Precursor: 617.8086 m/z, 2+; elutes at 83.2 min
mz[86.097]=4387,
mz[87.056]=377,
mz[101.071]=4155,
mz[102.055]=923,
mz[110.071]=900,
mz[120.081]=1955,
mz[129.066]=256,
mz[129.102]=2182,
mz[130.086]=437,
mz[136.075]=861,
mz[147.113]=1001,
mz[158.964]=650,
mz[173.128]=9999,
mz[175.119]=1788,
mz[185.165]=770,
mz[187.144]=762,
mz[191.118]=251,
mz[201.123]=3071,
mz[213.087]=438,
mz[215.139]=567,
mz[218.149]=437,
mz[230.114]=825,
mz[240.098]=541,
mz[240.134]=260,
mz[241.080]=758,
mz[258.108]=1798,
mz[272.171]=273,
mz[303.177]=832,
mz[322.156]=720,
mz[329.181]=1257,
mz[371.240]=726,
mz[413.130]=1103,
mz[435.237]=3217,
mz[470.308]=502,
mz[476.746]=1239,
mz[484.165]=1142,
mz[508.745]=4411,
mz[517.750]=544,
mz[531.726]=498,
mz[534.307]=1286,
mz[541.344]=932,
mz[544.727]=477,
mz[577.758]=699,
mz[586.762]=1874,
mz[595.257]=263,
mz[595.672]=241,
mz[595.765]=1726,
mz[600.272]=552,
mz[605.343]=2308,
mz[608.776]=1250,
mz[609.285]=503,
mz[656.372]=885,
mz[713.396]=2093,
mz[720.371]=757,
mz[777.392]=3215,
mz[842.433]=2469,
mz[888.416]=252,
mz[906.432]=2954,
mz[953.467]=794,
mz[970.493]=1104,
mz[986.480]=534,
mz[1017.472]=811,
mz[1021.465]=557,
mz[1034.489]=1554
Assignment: SIQEGDAVLM[+15.9949]R
Posterior probability: 99%
Mods: oxidation on M10 | Monoisotopic mass: 1233.6023 Da | Precursor mass error: +0.3 ppm | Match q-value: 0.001 | Precursor neutral mass: 1233.603 Da | Order not shown by the fragments: S1-I2
Fragment matches: immonium L/I = 86.10, immonium Q = 101.07, immonium E = 102.06, a2+ = 173.13, y1+ = 175.12, b2+ = 201.12, internal-QE-CO = 230.11, internal-QE-H2O = 240.10, internal-QE = 258.11, y5++ = 303.18, y2+ = 322.16, b3+ = 329.18, y3-CH4SO+ = 371.24, y3+ = 435.24, y4-CH4SO+ = 470.31, y9-H2O++ = 508.75, y9++ = 517.75, y4+ = 534.31, y5-CH4SO+ = 541.34, y5+ = 605.34, y6-CH4SO+ = 656.37, y7-CH4SO+ = 713.40, y6+ = 720.37, y7+ = 777.39, y8-CH4SO+ = 842.43, y8-H2O+ = 888.42, y8+ = 906.43, y9-CH4SO+ = 970.49, y9-NH3+ = 1017.47, y9+ = 1034.49

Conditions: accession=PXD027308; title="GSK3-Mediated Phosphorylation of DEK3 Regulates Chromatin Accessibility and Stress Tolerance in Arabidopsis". Sample from Arabidopsis thaliana. Conditions of this sample: material: seedling nuclei; time: 10 days old; genotype: DEK3-GFP wild type; treatment: GFP immunoprecipitation; extract: anti-GFP pull-down of cross-linked nuclear extract. Digestion enzyme: trypsin. Run on Q Exactive, fragmented with HCD.